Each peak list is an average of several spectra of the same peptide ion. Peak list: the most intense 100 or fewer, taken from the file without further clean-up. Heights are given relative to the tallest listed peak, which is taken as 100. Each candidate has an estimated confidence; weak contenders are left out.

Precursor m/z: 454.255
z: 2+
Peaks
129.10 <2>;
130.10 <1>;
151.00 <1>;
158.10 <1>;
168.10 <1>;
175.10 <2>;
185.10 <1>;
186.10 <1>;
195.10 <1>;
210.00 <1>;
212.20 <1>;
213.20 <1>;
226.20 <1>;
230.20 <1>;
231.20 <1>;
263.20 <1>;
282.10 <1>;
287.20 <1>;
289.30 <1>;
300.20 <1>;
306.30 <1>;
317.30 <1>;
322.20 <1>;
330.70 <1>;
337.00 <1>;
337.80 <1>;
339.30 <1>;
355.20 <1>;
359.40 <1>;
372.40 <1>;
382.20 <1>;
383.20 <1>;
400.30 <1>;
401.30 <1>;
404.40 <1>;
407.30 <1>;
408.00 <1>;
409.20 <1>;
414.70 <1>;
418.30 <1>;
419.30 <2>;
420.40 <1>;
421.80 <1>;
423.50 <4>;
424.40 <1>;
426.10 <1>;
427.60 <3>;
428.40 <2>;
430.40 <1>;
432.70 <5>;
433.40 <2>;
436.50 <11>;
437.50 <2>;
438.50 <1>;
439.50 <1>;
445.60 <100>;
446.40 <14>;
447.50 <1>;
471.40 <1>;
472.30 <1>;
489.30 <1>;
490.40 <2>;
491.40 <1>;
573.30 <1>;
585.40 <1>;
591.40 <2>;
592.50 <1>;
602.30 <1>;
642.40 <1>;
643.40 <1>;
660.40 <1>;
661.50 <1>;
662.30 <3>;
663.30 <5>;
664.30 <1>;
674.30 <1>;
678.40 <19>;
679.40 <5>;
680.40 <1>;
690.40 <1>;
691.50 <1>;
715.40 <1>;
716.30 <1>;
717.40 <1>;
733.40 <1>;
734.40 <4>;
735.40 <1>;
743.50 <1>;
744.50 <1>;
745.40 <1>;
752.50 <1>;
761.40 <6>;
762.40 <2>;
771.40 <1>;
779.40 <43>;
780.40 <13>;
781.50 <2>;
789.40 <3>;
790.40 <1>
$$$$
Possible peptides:
- KTSTALMR (0.99)
Modified residues: none
Chemical formula: C37H70N12O12S
Theoretical neutral mass: 906.4957 Da
Bonds covered: 4 of 7
Protein match: Vitellogenin-1 (VTG1, P87498)
Residues: 1543-1550
Species: Gallus gallus
Stretches of unproven order: T4-M7
Fragment matches: [(175.10, "y1"), (591.40, "y5"), (678.40, "y6"), (779.40, "y7"), (761.40, "y7-H2O"), (445.60, "prec-H2O++"), (592.50, "y5 isotope"), (679.40, "y6 isotope"), (780.40, "y7 isotope")]

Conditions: The material is from Gallus gallus. Fragmentation technique: CID. Fragment tolerance: 0.5 m/z.